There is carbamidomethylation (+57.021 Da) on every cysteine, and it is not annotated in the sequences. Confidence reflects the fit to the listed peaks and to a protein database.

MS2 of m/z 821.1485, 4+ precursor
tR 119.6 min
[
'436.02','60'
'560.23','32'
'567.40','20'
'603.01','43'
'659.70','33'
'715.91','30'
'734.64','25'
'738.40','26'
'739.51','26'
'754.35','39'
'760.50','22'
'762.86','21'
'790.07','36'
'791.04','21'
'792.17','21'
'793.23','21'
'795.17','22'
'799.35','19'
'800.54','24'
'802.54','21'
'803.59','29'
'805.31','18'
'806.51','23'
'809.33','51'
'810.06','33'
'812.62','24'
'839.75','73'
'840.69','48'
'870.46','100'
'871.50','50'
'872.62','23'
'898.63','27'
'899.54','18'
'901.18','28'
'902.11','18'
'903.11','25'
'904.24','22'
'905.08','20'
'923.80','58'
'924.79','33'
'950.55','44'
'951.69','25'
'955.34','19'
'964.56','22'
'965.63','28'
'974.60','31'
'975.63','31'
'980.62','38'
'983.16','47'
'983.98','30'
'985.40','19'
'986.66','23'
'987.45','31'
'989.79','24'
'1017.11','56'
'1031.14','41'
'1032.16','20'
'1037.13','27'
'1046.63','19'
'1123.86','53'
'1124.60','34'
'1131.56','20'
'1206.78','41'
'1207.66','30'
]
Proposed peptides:
#1 VTAKVPSSYAEALCGLCGNFNGDPADDLALR	probable, 90%
Mass error: +4.8 ppm
Explained intensity: 20%
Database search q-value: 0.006
Precursor neutral mass: 3280.565 Da
Residues whose order the peaks leave open: V1-E11, G15-G22, P24-R31
Peaks accounted for: 870.46 [y(8)+]; 871.50 [y(8)+ isotope]; 983.16 [y(18)++]; 603.01 [b(12)++]; 1206.78 [b(23)++]; 659.70 [b(13)++]; 739.51 [b(14)++]; 903.11 [y(17)++]; 567.40 [b(11)++]; 985.40 [y(9)+]

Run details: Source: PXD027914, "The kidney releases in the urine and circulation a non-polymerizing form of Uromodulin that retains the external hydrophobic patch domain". Organism: Homo sapiens. Conditions of this sample: method: Orbitrap Fusion Lumos, trypsin digest, CID. The proteins had been digested by trypsin. Fragmentation was done with CID. Low-resolution MS/MS; allow 0.5 m/z on fragment masses.